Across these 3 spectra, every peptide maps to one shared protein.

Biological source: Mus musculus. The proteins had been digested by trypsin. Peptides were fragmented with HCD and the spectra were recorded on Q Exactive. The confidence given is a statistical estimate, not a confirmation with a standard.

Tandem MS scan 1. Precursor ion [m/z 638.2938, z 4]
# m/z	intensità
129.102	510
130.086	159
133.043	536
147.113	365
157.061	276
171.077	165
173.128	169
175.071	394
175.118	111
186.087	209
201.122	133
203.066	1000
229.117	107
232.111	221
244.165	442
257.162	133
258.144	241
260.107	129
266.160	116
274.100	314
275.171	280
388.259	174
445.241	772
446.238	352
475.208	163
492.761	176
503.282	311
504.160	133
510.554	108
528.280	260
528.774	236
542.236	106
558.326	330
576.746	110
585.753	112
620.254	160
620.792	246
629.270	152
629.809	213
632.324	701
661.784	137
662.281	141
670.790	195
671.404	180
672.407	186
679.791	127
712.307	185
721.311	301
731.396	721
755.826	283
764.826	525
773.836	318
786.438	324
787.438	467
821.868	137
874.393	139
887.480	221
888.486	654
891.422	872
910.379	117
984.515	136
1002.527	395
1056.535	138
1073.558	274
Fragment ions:
m/z 147.113: y1
m/z 275.171: y2
m/z 388.259: y3
m/z 503.282: y4
m/z 632.324: y5
m/z 731.396: y6
m/z 891.422: y7
m/z 266.160: b2
m/z 542.236: b9²⁺
m/z 585.753: b10²⁺
m/z 629.270: b11²⁺
m/z 679.791: b12²⁺
m/z 773.836: b14²⁺
m/z 910.379: b16²⁺
m/z 129.102: y1-H2O
m/z 130.086: y1-NH3
m/z 257.162: y2-H2O
m/z 258.144: y2-NH3
m/z 874.393: y7-NH3
m/z 576.746: b10-H2O²⁺
m/z 670.790: b12-H2O²⁺
m/z 721.311: b13-H2O²⁺
m/z 764.826: b14-H2O²⁺
m/z 821.868: b15-NH3²⁺
m/z 133.043: C(cam) immonium
Ranking:
1. KHKDNEDESSSTTSLC[Carbamidomethyl]VEDIQK, probability 99%

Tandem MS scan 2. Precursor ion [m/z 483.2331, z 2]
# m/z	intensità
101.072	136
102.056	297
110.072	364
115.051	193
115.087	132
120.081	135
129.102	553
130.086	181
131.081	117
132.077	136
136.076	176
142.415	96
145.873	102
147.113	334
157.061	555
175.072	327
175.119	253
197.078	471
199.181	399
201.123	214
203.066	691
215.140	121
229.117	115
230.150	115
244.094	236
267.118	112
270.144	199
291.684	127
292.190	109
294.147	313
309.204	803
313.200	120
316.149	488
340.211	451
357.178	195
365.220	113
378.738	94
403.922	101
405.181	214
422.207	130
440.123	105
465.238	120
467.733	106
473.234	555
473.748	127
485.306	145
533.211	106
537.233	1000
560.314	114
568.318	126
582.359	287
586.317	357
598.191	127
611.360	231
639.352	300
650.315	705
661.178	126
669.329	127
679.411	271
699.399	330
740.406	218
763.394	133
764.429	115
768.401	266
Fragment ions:
m/z 147.113: y1
m/z 294.147: y2
m/z 422.207: y3
m/z 537.233: y4
m/z 650.315: y5
m/z 763.394: y6
m/z 203.066: b2
m/z 316.149: b3
m/z 129.102: y1-H2O
m/z 130.086: y1-NH3
m/z 230.150: y2-CH4SO
m/z 405.181: y3-NH3
m/z 473.234: y4-CH4SO
m/z 586.317: y5-CH4SO
m/z 699.399: y6-CH4SO
m/z 175.072: a2
m/z 357.178: int IDQ
m/z 101.072: Q immonium
Ranking:
1. SDLIDQM[Oxidation]K, probability 99%

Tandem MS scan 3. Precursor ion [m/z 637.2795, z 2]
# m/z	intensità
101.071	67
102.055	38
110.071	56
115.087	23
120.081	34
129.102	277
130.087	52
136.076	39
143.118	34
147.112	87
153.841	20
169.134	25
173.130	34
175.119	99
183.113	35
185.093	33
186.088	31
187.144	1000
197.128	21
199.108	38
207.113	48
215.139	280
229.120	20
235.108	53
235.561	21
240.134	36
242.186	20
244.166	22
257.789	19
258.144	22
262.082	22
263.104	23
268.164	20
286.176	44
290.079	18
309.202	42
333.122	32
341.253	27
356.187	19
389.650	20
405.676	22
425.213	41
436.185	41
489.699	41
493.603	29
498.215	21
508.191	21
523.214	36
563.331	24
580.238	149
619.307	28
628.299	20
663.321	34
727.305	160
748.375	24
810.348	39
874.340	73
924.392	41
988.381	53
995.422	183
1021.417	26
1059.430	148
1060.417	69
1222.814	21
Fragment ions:
m/z 147.112: y1
m/z 436.185: y3
m/z 523.214: y4
m/z 580.238: y5
m/z 727.305: y6
m/z 874.340: y7
m/z 988.381: y8
m/z 1059.430: y9
m/z 215.139: b2
m/z 286.176: b3
m/z 129.102: y1-H2O
m/z 130.087: y1-NH3
m/z 258.144: y2-H2O
m/z 810.348: y7-CH4SO
m/z 924.392: y8-CH4SO
m/z 995.422: y9-CH4SO
m/z 197.128: b2-H2O
m/z 268.164: b3-H2O
m/z 187.144: a2
m/z 186.088: int AN
m/z 262.082: int NM[Oxidation]
m/z 290.079: int C[Carbamidomethyl]E
m/z 333.122: int ANM[Oxidation]
m/z 102.055: E immonium
m/z 120.081: F immonium
Ranking:
1. TIANM[Oxidation]FGSC[Carbamidomethyl]EK, probability 99%

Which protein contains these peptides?
Lymphocyte-specific helicase (Hells, Q60848).

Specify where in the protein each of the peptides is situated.
KHKDNEDESSSTTSLCVEDIQK (137-158), TIANMFGSCEK (470-480), SDLIDQMK (787-794).

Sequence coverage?
A total of 41 of 821 residues (5%).